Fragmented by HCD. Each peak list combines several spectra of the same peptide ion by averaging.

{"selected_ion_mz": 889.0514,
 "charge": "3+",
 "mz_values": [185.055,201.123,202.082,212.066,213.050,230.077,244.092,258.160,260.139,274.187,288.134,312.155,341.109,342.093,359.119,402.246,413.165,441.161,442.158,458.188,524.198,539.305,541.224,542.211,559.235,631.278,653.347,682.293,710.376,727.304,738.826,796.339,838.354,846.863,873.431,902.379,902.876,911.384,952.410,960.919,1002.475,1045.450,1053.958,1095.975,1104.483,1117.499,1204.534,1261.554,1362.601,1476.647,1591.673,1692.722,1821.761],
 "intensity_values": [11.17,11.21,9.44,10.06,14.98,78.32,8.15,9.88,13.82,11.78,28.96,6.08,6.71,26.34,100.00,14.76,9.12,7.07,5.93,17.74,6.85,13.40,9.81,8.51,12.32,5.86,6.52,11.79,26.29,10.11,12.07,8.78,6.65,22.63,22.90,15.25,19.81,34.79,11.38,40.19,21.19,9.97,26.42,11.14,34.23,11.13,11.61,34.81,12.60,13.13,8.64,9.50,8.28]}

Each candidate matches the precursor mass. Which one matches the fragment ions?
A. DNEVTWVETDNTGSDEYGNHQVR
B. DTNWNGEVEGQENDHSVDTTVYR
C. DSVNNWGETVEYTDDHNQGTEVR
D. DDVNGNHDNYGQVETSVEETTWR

Answer: A

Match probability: 99%
Peak labels:
y2	274.19
y3	402.25
y4	539.31
y5	653.35
y7	873.43
y8	1002.48
y9	1117.50
y10	1204.53
y11	1261.55
y11^2+	631.28
y12	1362.60
y13	1476.65
y13^2+	738.83
y14	1591.67
y14^2+	796.34
y15	1692.72
y15^2+	846.86
y16	1821.76
y16^2+	911.38
y17^2+	960.92
y18^2+	1053.96
y19^2+	1104.48
b2	230.08
b3	359.12
b4	458.19
b5	559.24
y15-NH3^2+	838.35
y16-H2O^2+	902.38
y16-NH3^2+	902.88
y17-NH3^2+	952.41
y18-NH3^2+	1045.45
y19-NH3^2+	1095.98
b2-H2O	212.07
b2-NH3	213.05
b3-H2O	341.11
b3-NH3	342.09
b4-NH3	441.16
b5-H2O	541.22
b5-NH3	542.21
b6-H2O	727.30
a2	202.08
VT internal	201.12
NE internal	244.09
TW-CO internal	260.14
TW internal	288.13